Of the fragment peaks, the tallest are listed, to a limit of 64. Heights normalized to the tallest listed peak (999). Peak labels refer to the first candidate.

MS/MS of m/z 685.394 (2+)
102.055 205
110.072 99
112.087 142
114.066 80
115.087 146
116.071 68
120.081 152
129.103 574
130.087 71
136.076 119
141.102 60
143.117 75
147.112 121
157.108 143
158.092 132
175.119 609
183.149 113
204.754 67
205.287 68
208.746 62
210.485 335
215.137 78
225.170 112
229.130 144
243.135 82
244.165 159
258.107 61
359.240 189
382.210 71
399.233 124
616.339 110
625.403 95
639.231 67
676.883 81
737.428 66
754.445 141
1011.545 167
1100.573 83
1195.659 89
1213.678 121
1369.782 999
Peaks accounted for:
| m/z | ion |
|---|---|
| 175.12 | y1 +R |
| 359.24 | y3 +IA |
| 616.34 | y5 +QE |
| 1213.68 | y10 |
| 399.23 | b3 +RLE |
| 625.40 | b5 +LI |
| 754.45 | b6 +E |
| 1011.55 | b8 +QE |
| 1195.66 | b10 +IA |
| 157.11 | y1-H2O |
| 158.09 | y1-NH3 |
| 229.13 | y2-NH3 |
| 382.21 | b3-NH3 |
| 676.88 | precursor-NH3^2 |
| 1369.78 | precursor |
| 102.06 | imm E |
| 112.09 | imm R-NH3 |
Interpretation: RLELIEQEIAR
Estimated confidence: high, 99%
Modified residues: none | Molecular formula: C59H104N18O19 | Theoretical neutral mass: 1368.7725 Da | Stretches of unproven order: L2-E3, Q7-E8, I9-A10

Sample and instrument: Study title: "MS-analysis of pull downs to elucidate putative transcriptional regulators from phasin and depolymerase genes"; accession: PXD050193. Sample source (organism): Cupriavidus necator H16. Experimental condition: strain: Re2058/pCB113 (derived from H16); material: promoter pull-down eluate from crude protein extract; medium: mineral salts medium with canola oil and urea; treatment: promoter DNA pull-down. Protein digestion was performed with trypsin. Mass spectrometer used: Q Exactive HF. Processing: isotope clusters collapsed and converted to charge 1; other peaks left as measured.